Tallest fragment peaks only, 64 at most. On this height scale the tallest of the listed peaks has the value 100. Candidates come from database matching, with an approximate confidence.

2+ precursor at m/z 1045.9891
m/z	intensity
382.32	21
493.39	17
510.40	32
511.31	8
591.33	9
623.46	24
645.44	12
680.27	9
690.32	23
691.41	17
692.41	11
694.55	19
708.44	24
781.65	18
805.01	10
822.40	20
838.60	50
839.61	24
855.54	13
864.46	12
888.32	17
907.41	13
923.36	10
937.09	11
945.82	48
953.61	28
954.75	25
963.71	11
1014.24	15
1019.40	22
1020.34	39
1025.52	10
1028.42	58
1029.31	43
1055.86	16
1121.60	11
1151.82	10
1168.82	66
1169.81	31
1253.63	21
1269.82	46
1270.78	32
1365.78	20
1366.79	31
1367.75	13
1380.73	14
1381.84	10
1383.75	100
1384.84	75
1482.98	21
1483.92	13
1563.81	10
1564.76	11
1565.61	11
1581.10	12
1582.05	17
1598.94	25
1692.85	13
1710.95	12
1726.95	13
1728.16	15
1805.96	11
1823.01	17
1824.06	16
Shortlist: {"NSYEDVNTNTDGSALQINK[Label:13C(6)15N(2)]": "99%"}
Elemental formula: C79[13C]6H135N23[15N]2O36 | Theoretical neutral mass: 2089.9644 Da | Backbone bonds with an ion: 14 of 18 | From protein: Regulatory protein MsrR (msrR, Q931S1) | Location: 295-313 | Observed mass: 2089.964 Da
Peak assignments: y(3) at 382.32; y(4)-NH3 at 493.39; y(4) at 510.40; y(4) 13C at 511.31; b(5)-H2O at 591.33; y(5) at 623.46; b(6)-H2O at 690.32; y(6) at 694.55; b(6) at 708.44; y(7) at 781.65; b(7) at 822.40; y(8) at 838.60; y(8) 13C at 839.61; b(8) at 923.36; y(17)++ at 945.82; y(9) at 953.61; b(10)-NH3 at 1121.60; y(11) at 1168.82; y(11) 13C at 1169.81; b(11) at 1253.63; y(12) at 1269.82; y(12) 13C at 1270.78; y(13)-H2O at 1365.78; y(13)-NH3 at 1366.79; y(13)-NH3 13C at 1367.75; y(13) at 1383.75; y(13) 13C at 1384.84; y(14) at 1482.98; y(14) 13C at 1483.92; b(15)-H2O at 1563.81; b(15)-NH3 at 1564.76; b(15)-NH3 13C at 1565.61; b(16)-NH3 at 1692.85; y(16) at 1726.95; b(17)-NH3 at 1805.96; b(17) at 1823.01; b(17) 13C at 1824.06

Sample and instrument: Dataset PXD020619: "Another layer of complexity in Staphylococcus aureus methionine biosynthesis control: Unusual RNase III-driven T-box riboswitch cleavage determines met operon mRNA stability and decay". Sample organism: Staphylococcus aureus subsp. aureus str. Newman. Conditions of this sample: strain: Newman; material: cells; medium: chemically defined medium without methionine; treatment: methionine addition after methionine deprivation; dose: 10 mM methionine. The sample was digested using trypsin. MS2 resolution: low (0.5 m/z tolerance).